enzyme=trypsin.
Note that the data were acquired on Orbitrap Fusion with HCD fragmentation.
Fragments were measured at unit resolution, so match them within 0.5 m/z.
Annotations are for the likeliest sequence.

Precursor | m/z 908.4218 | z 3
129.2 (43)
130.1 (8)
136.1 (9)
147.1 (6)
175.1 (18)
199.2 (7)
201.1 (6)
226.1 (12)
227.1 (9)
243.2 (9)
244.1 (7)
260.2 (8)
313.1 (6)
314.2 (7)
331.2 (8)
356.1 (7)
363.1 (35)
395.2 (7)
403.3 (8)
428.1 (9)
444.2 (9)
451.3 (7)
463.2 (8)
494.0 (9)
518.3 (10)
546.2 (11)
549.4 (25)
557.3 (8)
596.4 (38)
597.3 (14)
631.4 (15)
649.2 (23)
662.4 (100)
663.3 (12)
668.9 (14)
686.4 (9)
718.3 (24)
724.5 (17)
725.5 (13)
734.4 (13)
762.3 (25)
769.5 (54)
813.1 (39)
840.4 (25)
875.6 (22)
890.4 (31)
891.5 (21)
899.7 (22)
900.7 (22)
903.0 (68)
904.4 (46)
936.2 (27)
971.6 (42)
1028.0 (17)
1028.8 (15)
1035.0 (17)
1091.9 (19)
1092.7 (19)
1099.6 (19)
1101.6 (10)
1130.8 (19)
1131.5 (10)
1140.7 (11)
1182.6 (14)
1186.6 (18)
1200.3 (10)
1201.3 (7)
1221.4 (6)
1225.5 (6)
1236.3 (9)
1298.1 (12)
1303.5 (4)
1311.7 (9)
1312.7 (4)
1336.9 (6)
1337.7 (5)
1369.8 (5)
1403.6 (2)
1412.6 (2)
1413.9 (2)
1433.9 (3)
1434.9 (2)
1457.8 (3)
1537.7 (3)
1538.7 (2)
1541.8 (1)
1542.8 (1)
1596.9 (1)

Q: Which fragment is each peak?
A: 136.1 -> imm. Y, 175.1 -> y1, 444.2 -> b4, 451.3 -> y3, 463.2 -> y7^2, 494.0 -> b9^2, 557.3 -> b5, 686.4 -> b6, 762.3 -> b14-18^2, 769.5 -> y12^2, 813.1 -> y13^2, 899.7 -> b16^2, 1099.6 -> b10, 1131.5 -> y19-18^2, 1140.7 -> y19^2, 1182.6 -> y9, 1186.6 -> b11, 1298.1 -> y22^2, 1311.7 -> y10, 1312.7 -> y10 M+1, 1412.6 -> b13, 1537.7 -> y12, 1538.7 -> y12 M+1, 1541.8 -> b14, 1542.8 -> b14 M+1

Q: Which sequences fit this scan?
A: {"KAEDIENDALSPEEQEECKNYLR": "99%"}

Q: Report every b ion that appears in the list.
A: b4, b5, b6, b9, b10, b11, b13, b14 and b16.

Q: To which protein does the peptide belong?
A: E3 SUMO-protein ligase RanBP2 (Ranbp2, Q9ERU9), residues 690 to 712.

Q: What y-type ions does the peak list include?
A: y1, y3, y7, y9, y10, y12, y13, y19 and y22.